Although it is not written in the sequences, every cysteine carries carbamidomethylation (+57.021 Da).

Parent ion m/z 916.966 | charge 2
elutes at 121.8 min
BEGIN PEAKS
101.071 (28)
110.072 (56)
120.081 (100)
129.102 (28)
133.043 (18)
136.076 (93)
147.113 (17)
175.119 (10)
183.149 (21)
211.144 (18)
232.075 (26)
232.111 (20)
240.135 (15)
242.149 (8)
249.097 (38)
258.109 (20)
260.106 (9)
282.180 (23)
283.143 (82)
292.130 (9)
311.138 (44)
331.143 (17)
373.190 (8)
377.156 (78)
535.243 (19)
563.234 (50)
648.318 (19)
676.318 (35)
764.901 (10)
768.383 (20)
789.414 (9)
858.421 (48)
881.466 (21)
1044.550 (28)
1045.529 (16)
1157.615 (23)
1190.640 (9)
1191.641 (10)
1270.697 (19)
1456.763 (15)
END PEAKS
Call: (pyro)-QHQWLLYLSNSGYLK
Probability correct: 99%
Other contenders: none in contention
Modified residues: cyclisation to pyroglutamate on the N-terminus
Molecular formula: C87H125N21O23
Monoisotopic mass: 1831.9257 Da
Bond coverage: 8 of 14
Source protein: MKIAA0225 protein (Nup205, Q6ZQG1)
Location: 1568-1582
Taxon: Mus musculus
Measured neutral mass: 1831.917 Da
Labelled peaks: Imm-Q (101.071); Imm-H (110.072); y1-H2O (129.102); Imm-Y (136.076); y1 (147.113); b2-NH3 (232.075); b2 (249.097); b3 (377.156); a4 (535.243); b4 (563.234); b5 (676.318); y7 (768.383); b6 (789.414); y8 (881.466); y10 (1157.615); y11 (1270.697); y12 (1456.763)

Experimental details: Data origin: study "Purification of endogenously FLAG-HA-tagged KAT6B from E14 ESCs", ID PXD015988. Taxon: Mus musculus. Recorded for this sample: strain: E14 embryonic stem cells; material: nuclear extract; genotype: endogenous N-terminal FLAG-HA-tagged Kat6b; treatment: FLAG affinity purification, bait KAT6B; extract: anti-FLAG pull-down eluate, in-gel trypsin digest. Digestion enzyme: trypsin. Spectra were recorded on Orbitrap Fusion Lumos using HCD fragmentation.